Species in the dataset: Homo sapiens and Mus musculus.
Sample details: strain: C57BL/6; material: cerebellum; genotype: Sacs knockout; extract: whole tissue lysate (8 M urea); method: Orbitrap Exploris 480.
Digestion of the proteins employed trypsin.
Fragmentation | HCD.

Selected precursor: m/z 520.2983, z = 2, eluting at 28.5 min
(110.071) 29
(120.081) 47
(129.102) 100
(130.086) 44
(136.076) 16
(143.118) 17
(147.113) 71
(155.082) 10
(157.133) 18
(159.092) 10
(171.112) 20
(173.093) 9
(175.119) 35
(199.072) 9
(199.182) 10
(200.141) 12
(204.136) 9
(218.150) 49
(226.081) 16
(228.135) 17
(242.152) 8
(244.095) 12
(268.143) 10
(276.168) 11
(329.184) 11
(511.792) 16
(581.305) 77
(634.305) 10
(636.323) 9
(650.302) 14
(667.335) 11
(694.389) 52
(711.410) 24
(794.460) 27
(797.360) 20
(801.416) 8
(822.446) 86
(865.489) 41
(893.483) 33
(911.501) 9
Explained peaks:
  147.113 y1
  218.150 y2
  268.143 b2
  581.305 b5
  694.389 b6
  822.446 b7
  893.483 b8
  129.102 y1-H2O
  130.086 y1-NH3
  329.184 y3-NH3
  865.489 a8
  242.152 internal LQ
Best candidate: [-17.0265]-QRLAELQAK - 99%
Calculated monoisotopic mass: 1038.5822 Da
Error: -0.1 ppm
Matched intensity: 56%
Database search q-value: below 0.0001